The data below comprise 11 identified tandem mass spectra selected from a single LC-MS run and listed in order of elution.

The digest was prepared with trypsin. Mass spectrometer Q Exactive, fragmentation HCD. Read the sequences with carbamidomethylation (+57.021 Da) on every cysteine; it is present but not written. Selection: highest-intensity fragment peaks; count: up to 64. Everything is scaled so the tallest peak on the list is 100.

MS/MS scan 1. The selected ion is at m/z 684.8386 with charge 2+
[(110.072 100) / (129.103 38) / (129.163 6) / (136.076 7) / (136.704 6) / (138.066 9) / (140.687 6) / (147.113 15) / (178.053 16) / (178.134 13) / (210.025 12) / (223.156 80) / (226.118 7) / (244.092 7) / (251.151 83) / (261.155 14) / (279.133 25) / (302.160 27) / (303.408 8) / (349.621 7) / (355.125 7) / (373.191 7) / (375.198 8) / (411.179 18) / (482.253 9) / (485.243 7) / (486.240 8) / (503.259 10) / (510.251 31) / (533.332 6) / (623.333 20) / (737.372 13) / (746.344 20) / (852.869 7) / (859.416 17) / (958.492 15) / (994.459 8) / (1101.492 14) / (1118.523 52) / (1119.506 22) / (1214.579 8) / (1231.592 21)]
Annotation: {"immonium H": 110.07, "b2": 251.15, "a2": 223.16, "y9": 1118.52, "y1-H2O": 129.10, "b4": 510.25, "y10": 1231.59, "y6": 746.34, "b5": 623.33, "b3": 411.18, "y7": 859.42, "y1": 147.11, "y8": 958.49, "y9-NH3": 1101.49, "y2": 261.16, "b6": 737.37, "y4": 503.26, "a4": 482.25, "y3": 375.20, "y4-NH3": 486.24, "b8": 994.46, "y10-NH3": 1214.58, "NE internal": 244.09, "y4-H2O": 485.24, "LCV internal": 373.19}
Interpretation: HLCVINEQNNK
How sure: 0.99
Theoretical neutral mass: 1367.6616 Da
Precursor mass error: +0.8 ppm
Intensity explained: 76%
Cleavages seen: 10 of 10
Stretches of unproven order: none

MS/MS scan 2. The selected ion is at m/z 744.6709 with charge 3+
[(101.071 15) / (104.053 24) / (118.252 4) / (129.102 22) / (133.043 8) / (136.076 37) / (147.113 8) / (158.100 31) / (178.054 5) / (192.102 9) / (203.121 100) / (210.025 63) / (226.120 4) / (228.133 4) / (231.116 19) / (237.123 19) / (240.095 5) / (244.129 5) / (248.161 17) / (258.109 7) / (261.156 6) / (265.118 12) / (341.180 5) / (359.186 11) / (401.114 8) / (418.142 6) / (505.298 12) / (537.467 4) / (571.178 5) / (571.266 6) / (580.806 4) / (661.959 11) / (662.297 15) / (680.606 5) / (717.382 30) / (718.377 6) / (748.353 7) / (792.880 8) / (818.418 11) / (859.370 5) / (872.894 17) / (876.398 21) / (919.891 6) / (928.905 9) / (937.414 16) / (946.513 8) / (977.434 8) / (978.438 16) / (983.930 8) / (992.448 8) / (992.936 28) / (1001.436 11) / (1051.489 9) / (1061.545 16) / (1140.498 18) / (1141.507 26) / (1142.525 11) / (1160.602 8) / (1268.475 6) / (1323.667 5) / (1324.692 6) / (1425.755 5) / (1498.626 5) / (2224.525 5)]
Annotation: {"a2": 203.12, "immonium Y": 136.08, "y6": 717.38, "b16^2+": 992.94, "immonium M": 104.05, "y1-H2O": 129.10, "b2": 231.12, "TY-CO internal": 237.12, "y2": 248.16, "y14^2+": 872.89, "y15^2+": 937.41, "y9": 1061.55, "immonium Q": 101.07, "TY internal": 265.12, "y4": 505.30, "y16^2+": 1001.44, "y7": 818.42, "y6^2+": 359.19, "y15-NH3^2+": 928.91, "y1": 147.11, "y16-H2O^2+": 992.45, "y8": 946.51, "y10": 1160.60, "y13^2+": 792.88, "immonium C(cam)": 133.04, "b16-H2O^2+": 983.93, "QE internal": 258.11, "PDKET internal": 571.27, "b10-H2O": 1268.48, "b15-NH3^2+": 919.89, "DK internal": 244.13, "y11": 1323.67, "b12-NH3": 1498.63, "PDK internal": 341.18, "QE-H2O internal": 240.10, "y10^2+": 580.81, "VQ internal": 228.13}
Interpretation: MVQECCTYVDKTPDKETK
How sure: 0.99
Theoretical neutral mass: 2230.9908 Da
Precursor mass error: +0.0 ppm
Intensity explained: 63%
Cleavages seen: 13 of 17
Stretches of unproven order: M1-V2, C6-T7, P13-D14, K15-E16

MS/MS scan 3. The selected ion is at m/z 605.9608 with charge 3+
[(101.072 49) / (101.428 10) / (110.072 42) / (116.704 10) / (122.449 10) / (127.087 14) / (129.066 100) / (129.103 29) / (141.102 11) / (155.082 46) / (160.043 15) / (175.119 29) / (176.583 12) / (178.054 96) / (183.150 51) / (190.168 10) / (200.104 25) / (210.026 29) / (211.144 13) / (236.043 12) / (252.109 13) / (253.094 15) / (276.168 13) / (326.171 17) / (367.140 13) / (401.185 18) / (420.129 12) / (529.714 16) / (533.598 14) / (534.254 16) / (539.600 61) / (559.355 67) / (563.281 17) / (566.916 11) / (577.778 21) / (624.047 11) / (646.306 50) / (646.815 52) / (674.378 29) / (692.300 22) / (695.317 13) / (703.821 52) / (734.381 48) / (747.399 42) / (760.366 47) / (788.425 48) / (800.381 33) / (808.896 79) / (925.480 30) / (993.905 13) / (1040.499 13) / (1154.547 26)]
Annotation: {"b2": 129.07, "y14^2+": 808.90, "y5": 559.36, "y14^3+": 539.60, "y12^2+": 703.82, "PL-CO internal": 183.15, "y11^2+": 646.31, "a2": 101.07, "y7": 788.43, "y13^2+": 760.37, "immonium H": 110.07, "y14-NH3^2+": 800.38, "y8": 925.48, "y6": 674.38, "y1": 175.12, "y10": 1154.55, "b3": 200.10, "PLDHND internal": 692.30, "y10^2+": 577.78, "PLD internal": 326.17, "DH internal": 253.09, "y2": 276.17, "y12-NH3^2+": 695.32, "PL internal": 211.14, "HN internal": 252.11, "y9": 1040.50}
Interpretation: GAAPLDHNDHNDGLLTR
How sure: 0.99
Theoretical neutral mass: 1814.8660 Da
Precursor mass error: -3.0 ppm
Intensity explained: 62%
Cleavages seen: 13 of 16
Stretches of unproven order: G1-A2, G13-L15

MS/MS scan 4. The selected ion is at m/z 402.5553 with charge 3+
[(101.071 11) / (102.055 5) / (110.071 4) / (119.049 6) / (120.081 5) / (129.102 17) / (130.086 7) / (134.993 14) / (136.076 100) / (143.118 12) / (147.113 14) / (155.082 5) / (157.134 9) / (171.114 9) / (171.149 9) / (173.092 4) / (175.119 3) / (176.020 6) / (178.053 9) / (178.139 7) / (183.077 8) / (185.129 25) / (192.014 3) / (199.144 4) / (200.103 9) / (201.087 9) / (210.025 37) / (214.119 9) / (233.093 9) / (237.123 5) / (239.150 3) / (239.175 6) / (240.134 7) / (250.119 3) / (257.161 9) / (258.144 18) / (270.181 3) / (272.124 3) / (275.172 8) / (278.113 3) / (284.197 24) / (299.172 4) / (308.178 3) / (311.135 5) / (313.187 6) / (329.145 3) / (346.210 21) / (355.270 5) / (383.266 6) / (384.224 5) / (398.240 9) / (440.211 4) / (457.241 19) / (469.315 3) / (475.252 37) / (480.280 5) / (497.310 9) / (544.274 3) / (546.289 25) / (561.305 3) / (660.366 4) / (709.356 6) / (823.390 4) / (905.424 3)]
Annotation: {"immonium Y": 136.08, "y4": 475.25, "y5": 546.29, "b2": 185.13, "b3": 284.20, "y3": 346.21, "y4-H2O": 457.24, "y2-NH3": 258.14, "y1-H2O": 129.10, "y1": 147.11, "AV-CO internal": 143.12, "immonium Q": 101.07, "a2": 157.13, "y2-H2O": 257.16, "AQ internal": 200.10, "VV-CO internal": 171.15, "AV internal": 171.11, "AE internal": 201.09, "b5": 497.31, "VN internal": 214.12, "y2": 275.17, "AE-H2O internal": 183.08, "y1-NH3": 130.09, "b4": 383.27, "VVN internal": 313.19, "y6": 709.36, "AVVN internal": 384.22, "immonium E": 102.06, "b5-NH3": 480.28, "EAQ-H2O internal": 311.14, "a4": 355.27, "b6": 660.37, "y7": 823.39, "AE-CO internal": 173.09, "VV internal": 199.14, "EAQ internal": 329.15, "AVV internal": 270.18, "NY-CO internal": 250.12, "NY internal": 278.11, "AEA internal": 272.12, "a5": 469.32}
Interpretation: IAVVNYAEAQK
How sure: 0.99
Theoretical neutral mass: 1204.6452 Da
Precursor mass error: -0.9 ppm
Intensity explained: 76%
Cleavages seen: 9 of 10
Stretches of unproven order: I1-A2

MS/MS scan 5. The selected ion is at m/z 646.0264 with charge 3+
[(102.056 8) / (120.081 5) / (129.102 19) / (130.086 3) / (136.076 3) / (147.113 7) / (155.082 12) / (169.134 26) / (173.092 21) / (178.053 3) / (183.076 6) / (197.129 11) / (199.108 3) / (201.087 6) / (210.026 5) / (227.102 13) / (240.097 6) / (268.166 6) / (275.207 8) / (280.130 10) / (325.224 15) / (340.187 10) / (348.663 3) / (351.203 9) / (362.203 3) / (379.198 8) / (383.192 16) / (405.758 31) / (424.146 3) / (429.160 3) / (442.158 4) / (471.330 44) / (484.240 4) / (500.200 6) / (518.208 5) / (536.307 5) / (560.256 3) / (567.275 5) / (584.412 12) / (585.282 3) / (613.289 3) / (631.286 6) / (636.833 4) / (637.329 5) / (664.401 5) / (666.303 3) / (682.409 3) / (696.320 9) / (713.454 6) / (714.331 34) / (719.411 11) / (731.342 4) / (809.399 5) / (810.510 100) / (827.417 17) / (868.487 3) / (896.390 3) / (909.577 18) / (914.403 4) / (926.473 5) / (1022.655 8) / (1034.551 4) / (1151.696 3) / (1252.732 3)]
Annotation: {"y7": 810.51, "y4": 471.33, "y7^2+": 405.76, "PV-CO internal": 169.13, "a2": 173.09, "y1-H2O": 129.10, "y8": 909.58, "PVAD internal": 383.19, "PVK internal": 325.22, "PE internal": 227.10, "y5": 584.41, "PV internal": 197.13, "b3-H2O": 280.13, "PEI internal": 340.19, "y2": 275.21, "y9": 1022.66, "a1": 102.06, "b4-H2O": 379.20, "y1": 147.11, "APV internal": 268.17, "b2": 201.09, "b2-H2O": 183.08, "y6": 713.45, "PEIPV internal": 536.31, "PEIPVK internal": 664.40, "PVADT internal": 484.24, "b9": 914.40, "b9-H2O": 896.39, "y1-NH3": 130.09, "y10": 1151.70, "b7-H2O": 666.30, "y11": 1252.73, "y16^2+": 868.49, "PE-CO internal": 199.11}
Interpretation: EAPVADTTEIVPEIPVKK
How sure: 0.99
Theoretical neutral mass: 1935.0565 Da
Precursor mass error: +0.5 ppm
Intensity explained: 70%
Cleavages seen: 11 of 17
Stretches of unproven order: E1-A2, P3-T7, P15-V16

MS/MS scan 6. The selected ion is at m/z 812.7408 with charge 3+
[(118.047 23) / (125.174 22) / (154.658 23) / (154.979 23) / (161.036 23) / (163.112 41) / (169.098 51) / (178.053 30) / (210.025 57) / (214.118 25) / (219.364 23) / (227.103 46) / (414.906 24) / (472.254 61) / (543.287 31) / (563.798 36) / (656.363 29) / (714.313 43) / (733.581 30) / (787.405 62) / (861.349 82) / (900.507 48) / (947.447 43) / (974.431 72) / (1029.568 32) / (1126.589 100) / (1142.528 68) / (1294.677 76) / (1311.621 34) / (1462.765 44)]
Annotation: {"y10": 1126.59, "b9": 861.35, "y12": 1294.68, "b10": 974.43, "b12": 1142.53, "y7": 787.41, "y4": 472.25, "PA internal": 169.10, "PE internal": 227.10, "y14": 1462.77, "b8": 714.31, "y10^2+": 563.80, "y5": 543.29, "y6": 656.36}
Interpretation: RGGGEEGAM[Oxidation]LPAPAPEIMLAPEAR
How sure: 0.90
Theoretical neutral mass: 2435.1937 Da
Precursor mass error: +2.8 ppm
Intensity explained: 62%
Cleavages seen: 9 of 23
Stretches of unproven order: R1-A8, P11-A12, P13-A14, P15-I17, P21-R24

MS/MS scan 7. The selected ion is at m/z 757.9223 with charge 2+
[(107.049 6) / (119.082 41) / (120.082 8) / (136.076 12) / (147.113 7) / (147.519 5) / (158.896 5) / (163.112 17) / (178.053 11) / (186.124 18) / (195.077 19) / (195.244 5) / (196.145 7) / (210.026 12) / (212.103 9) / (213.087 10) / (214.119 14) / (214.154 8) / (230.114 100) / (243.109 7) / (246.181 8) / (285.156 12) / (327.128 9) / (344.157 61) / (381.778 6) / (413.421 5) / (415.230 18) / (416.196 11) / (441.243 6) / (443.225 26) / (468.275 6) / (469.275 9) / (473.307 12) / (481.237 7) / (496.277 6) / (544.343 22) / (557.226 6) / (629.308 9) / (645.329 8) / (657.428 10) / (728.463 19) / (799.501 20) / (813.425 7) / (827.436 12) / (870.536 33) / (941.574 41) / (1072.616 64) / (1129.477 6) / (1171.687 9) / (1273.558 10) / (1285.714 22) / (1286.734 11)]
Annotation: {"b2": 230.11, "y11": 1072.62, "b3": 344.16, "y10": 941.57, "y9": 870.54, "b4": 443.23, "y13": 1285.71, "y5": 544.34, "y8": 799.50, "y7": 728.46, "NV-CO internal": 186.12, "a4": 415.23, "NV internal": 214.12, "y4": 473.31, "AAAA internal": 285.16, "NVMA internal": 416.20, "b2-NH3": 213.09, "y6": 657.43, "y12": 1171.69, "b3-NH3": 327.13, "b2-H2O": 212.10, "y2": 246.18, "y1": 147.11, "QN internal": 243.11}
Interpretation: TQNVMAAAAIANIVK
How sure: 0.99
Theoretical neutral mass: 1513.8286 Da
Precursor mass error: +0.9 ppm
Intensity explained: 67%
Cleavages seen: 12 of 14
Stretches of unproven order: T1-Q2, N12-I13

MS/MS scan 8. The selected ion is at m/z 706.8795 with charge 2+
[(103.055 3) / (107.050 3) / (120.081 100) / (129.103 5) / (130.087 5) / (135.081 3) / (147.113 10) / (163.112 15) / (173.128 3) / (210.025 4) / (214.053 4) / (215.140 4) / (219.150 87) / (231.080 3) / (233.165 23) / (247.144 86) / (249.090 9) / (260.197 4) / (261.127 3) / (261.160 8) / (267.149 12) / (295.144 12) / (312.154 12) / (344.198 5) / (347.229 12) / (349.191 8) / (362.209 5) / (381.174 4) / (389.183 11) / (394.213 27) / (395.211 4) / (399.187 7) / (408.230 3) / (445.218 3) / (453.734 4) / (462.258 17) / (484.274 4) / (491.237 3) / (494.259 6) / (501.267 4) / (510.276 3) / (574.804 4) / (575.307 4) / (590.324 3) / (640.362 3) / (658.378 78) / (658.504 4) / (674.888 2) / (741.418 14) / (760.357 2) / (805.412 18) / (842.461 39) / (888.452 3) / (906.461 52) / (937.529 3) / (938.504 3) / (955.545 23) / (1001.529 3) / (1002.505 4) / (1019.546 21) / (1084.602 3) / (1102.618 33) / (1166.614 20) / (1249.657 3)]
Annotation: {"immonium F": 120.08, "a2": 219.15, "b2": 247.14, "y6": 658.38, "y8": 906.46, "y8-CH4SO": 842.46, "y10-CH4SO": 1102.62, "b3": 394.21, "FL-CO internal": 233.17, "y9-CH4SO": 955.55, "y9": 1019.55, "y10": 1166.61, "y7": 805.41, "y4": 462.26, "y7-CH4SO": 741.42, "y3": 347.23, "FF internal": 295.14, "FF-CO internal": 267.15, "PVD internal": 312.15, "y1": 147.11, "TM[Oxidation] internal": 249.09, "FL internal": 261.16, "PVDS internal": 399.19, "FLT-H2O internal": 344.20, "y1-H2O": 129.10, "y1-NH3": 130.09, "FLT internal": 362.21, "y8^2+": 453.73, "y10-H2O^2+ 13C": 575.31, "y9-H2O^2+": 501.27, "y2": 260.20, "y10-H2O^2+": 574.80, "LT internal": 215.14, "y6-H2O": 640.36, "TM[Oxidation]-H2O internal": 231.08, "y9^2+": 510.28, "y8-NH3^2+": 445.22, "y8-H2O": 888.45, "FFL internal": 408.23, "y9-H2O": 1001.53}
Interpretation: VFFLTM[Oxidation]PVDSIK
How sure: 0.99
Theoretical neutral mass: 1411.7421 Da
Precursor mass error: +1.6 ppm
Intensity explained: 88%
Cleavages seen: 9 of 11
Stretches of unproven order: V1-F2, P7-V8

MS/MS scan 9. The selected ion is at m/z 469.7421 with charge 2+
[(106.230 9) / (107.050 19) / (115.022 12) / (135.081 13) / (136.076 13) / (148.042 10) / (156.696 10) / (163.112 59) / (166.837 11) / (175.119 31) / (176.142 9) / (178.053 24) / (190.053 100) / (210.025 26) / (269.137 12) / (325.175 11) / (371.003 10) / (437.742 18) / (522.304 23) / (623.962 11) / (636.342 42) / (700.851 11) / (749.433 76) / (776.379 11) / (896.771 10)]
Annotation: {"b1": 190.05, "y6": 749.43, "y5": 636.34, "y1": 175.12, "y4": 522.30, "precursor-CH4SO^2+": 437.74}
Interpretation: [Acetyl]-M[Oxidation]LNSIFR
How sure: 0.99
Theoretical neutral mass: 937.4691 Da
Precursor mass error: +0.5 ppm
Intensity explained: 50%
Cleavages seen: 4 of 6
Stretches of unproven order: S4-F6

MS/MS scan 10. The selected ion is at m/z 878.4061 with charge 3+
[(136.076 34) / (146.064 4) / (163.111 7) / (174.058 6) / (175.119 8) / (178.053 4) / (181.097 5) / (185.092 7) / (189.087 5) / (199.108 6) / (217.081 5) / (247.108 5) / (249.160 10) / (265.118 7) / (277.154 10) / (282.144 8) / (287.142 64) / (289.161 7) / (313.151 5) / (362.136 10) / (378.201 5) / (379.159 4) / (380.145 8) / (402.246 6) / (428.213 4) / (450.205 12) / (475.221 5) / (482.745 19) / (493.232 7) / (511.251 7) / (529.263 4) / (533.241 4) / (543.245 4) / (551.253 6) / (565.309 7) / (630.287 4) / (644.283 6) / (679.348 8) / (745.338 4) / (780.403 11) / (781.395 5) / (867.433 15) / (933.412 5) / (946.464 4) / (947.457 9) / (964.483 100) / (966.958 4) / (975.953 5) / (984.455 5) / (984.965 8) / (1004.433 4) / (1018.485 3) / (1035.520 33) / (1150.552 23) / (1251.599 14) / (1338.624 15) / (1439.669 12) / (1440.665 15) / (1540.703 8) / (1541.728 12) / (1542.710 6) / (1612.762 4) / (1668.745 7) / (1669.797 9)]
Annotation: {"y8": 964.48, "b2": 287.14, "immonium Y": 136.08, "y9": 1035.52, "y10": 1150.55, "y8^2+": 482.75, "y13 13C": 1440.67, "y12": 1338.62, "y7": 867.43, "y11": 1251.60, "b3": 450.21, "y13": 1439.67, "y6": 780.40, "IY-CO internal": 249.16, "YTD-H2O internal": 362.14, "IY internal": 277.15, "y8-NH3": 947.46, "y19^2+ 13C": 984.97, "y1": 175.12, "YTD internal": 380.15, "y5": 679.35, "y14": 1540.70, "PS internal": 185.09, "IYTD internal": 493.23, "y4": 565.31, "YT internal": 265.12, "y2": 289.16, "y3": 402.25, "PT internal": 199.11, "b4": 551.25, "b1": 174.06, "IYT internal": 378.20, "y19^2+": 984.46, "y19-NH3^2+": 975.95, "PT-H2O internal": 181.10, "YT-H2O internal": 247.11, "TD internal": 217.08, "TS internal": 189.09, "a1": 146.06, "TNY internal": 379.16, "y8-H2O": 946.46, "PTTGAT internal": 529.26, "b4-H2O": 533.24, "PTTGA internal": 428.21, "b9-H2O": 1004.43, "y9-NH3": 1018.49}
Interpretation: [Acetyl]-MIYTDPTTGATTSTDAPSTNYLNR
How sure: 0.99
Theoretical neutral mass: 2632.1963 Da
Precursor mass error: +0.1 ppm
Intensity explained: 84%
Cleavages seen: 19 of 23
Stretches of unproven order: P6-A10

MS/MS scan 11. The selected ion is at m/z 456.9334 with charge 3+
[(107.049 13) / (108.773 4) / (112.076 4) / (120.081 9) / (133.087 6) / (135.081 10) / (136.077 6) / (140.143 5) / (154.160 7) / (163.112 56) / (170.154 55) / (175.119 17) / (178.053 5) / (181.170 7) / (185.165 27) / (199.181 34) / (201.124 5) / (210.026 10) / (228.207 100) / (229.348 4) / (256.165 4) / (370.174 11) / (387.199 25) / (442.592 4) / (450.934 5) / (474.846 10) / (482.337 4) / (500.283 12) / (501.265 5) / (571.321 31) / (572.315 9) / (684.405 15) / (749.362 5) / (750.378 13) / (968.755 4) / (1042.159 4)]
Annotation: {"y5": 571.32, "y3": 387.20, "y1": 175.12, "y6": 684.41, "y4": 500.28, "y3-NH3": 370.17, "b6": 501.27, "precursor-H2O^3+": 450.93, "AAL internal": 256.17}
Interpretation: SSAALAALLALPDR
How sure: 0.99
Theoretical neutral mass: 1367.7773 Da
Precursor mass error: +0.8 ppm
Intensity explained: 23%
Cleavages seen: 6 of 13
Stretches of unproven order: S1-A6, A7-L8, P12-D13